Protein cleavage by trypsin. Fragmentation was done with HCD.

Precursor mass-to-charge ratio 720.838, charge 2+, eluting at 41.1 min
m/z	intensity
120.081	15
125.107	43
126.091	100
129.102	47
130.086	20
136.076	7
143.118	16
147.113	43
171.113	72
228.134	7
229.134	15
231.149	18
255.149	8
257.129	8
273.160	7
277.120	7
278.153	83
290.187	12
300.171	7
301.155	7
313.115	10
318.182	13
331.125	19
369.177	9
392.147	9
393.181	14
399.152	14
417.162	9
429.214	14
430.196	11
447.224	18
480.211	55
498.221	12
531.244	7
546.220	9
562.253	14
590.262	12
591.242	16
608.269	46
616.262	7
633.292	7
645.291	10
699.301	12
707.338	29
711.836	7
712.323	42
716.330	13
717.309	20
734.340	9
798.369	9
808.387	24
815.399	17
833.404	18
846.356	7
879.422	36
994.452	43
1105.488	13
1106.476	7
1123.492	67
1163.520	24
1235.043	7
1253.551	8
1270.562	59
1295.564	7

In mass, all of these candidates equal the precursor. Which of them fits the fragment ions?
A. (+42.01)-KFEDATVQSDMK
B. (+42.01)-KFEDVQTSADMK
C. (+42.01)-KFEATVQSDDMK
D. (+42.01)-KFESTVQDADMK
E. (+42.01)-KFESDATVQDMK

(+42.01)-KFEDATVQSDMK (A).

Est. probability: 99%
Assigned peaks: {"imm F": 120.081, "y1-H2O": 129.102, "y1-NH3": 130.086, "a1": 143.118, "y1": 147.113, "b1": 171.113, "internal VQ": 228.134, "internal FE": 277.120, "y2": 278.153, "a2": 290.187, "b2-H2O": 300.171, "b2-NH3": 301.155, "internal QSD-H2O": 313.115, "b2": 318.182, "internal QSD": 331.125, "internal FED": 392.147, "y3": 393.181, "internal EDAT": 417.162, "b3-H2O": 429.214, "b3-NH3": 430.196, "b3": 447.224, "y4": 480.211, "b4": 562.253, "y5-H2O": 590.262, "y5-NH3": 591.242, "y5": 608.269, "b5-NH3": 616.262, "b5": 633.292, "y6": 707.338, "precursor-H2O(2+)": 711.836, "precursor-NH3(2+)": 712.323, "b6-H2O": 716.330, "b6-NH3": 717.309, "b6": 734.340, "y7": 808.387, "b7-H2O": 815.399, "b7": 833.404, "y8": 879.422, "y9": 994.452, "y10-H2O": 1105.488, "y10-NH3": 1106.476, "y10": 1123.492, "b10": 1163.520, "y11": 1270.562}